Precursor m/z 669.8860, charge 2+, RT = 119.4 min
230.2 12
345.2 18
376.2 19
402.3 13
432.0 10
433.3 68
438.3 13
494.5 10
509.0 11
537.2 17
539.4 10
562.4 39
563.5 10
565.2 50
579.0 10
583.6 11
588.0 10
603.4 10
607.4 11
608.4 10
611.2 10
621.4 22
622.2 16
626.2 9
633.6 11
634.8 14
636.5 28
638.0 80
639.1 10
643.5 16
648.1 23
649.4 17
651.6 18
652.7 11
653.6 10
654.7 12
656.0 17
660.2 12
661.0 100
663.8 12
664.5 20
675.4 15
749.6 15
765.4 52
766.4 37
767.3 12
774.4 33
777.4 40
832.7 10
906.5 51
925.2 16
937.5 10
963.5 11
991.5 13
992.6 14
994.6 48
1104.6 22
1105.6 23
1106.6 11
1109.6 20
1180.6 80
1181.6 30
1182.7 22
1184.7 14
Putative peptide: [+229.1629]-DGYVLEGK[+229.1629] (high, 99%)
PTMs: a TMT 6/10/11-plex tag on the N-terminus and a TMT 6/10/11-plex tag on K8
Calculated mass: 1337.7597 Da
Error: -1.7 ppm
Bonds covered: 7 of 7
Peptide ends: one end was not made by the enzyme
Peak labels:
230.2 12 none
345.2 18 b1
376.2 19 y1
402.3 13 b2
432.0 10 none
433.3 68 y2
438.3 13 none
494.5 10 none
509.0 11 none
537.2 17 a3
539.4 10 none
562.4 39 y3
563.5 10 y3 M+1
565.2 50 b3
579.0 10 none
583.6 11 none
588.0 10 none
603.4 10 none
607.4 11 none
608.4 10 none
611.2 10 none
621.4 22 none
622.2 16 none
626.2 9 none
633.6 11 none
634.8 14 none
636.5 28 none
638.0 80 none
639.1 10 none
643.5 16 none
648.1 23 none
649.4 17 none
651.6 18 none
652.7 11 none
653.6 10 none
654.7 12 none
656.0 17 none
660.2 12 none
661.0 100 precursor-H2O 2+
663.8 12 none
664.5 20 b4
675.4 15 y4
749.6 15 none
765.4 52 none
766.4 37 none
767.3 12 none
774.4 33 y5
777.4 40 b5
832.7 10 none
906.5 51 b6
925.2 16 none
937.5 10 y6
963.5 11 b7
991.5 13 none
992.6 14 none
994.6 48 y7
1104.6 22 none
1105.6 23 none
1106.6 11 none
1109.6 20 none
1180.6 80 none
1181.6 30 none
1182.7 22 none
1184.7 14 none

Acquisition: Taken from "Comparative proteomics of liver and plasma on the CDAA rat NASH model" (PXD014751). Taxon: Rattus norvegicus. The sample: strain: Han Wistar (RjHan:WI); time: 12 weeks on diet; diet: CDAA and CSAA animals mixed in one TMT plex. Digestion enzyme: trypsin. The measurements used Orbitrap Fusion Lumos as the mass spectrometer and CID for fragmentation. MS2 resolution: low (0.5 m/z tolerance).